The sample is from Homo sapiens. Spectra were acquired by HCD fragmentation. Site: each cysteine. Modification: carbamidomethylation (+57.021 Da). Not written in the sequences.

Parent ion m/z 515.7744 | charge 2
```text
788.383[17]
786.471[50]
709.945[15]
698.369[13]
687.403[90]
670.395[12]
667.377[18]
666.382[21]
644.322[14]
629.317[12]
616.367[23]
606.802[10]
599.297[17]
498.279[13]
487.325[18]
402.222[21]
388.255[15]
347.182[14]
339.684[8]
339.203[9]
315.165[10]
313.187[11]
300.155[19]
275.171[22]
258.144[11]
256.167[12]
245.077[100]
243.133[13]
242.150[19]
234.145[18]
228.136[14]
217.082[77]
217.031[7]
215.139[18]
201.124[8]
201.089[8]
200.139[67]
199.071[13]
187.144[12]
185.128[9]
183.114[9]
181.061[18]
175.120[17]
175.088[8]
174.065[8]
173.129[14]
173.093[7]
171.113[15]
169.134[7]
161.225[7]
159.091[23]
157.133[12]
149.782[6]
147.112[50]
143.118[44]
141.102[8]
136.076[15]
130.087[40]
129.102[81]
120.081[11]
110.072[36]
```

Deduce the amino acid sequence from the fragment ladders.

Neutral mass 1029.534 Da (precursor m/z 515.7744, 2+).

y ladder, starting at 19.018 for water plus a proton, read from the C-terminus:
y1 147.112: +128.094 = K
y2 275.171: +128.059 = Q
y3 388.255: +113.084 = L/I
y4 487.325: +99.070 = V
y5 616.367: +129.042 = E
y6 687.403: +71.036 = A
y7 786.471: +99.068 = V
The gap from the last y ion to the whole peptide (MH+) is 244.07, which corresponds to a mass that would fit D + E, or M(+15.99) + P

Result: [244.07 Da]VAEVLQK, incomplete where a mass is shown. Mass does not tell L from I, so L stands for either.

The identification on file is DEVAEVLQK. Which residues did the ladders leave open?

244.07 = DE (calculated 244.070)
Whole peptide: calculated 1029.534 Da, measured 1029.534.

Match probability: 0.99
Fragment ions: {"129.102": "y1-H2O", "130.087": "y1-NH3", "147.112": "y1", "217.082": "a2", "245.077": "b2", "258.144": "y2-NH3", "275.171": "y2", "300.155": "internal EVA", "388.255": "y3", "487.325": "y4", "616.367": "y5", "687.403": "y6", "786.471": "y7"}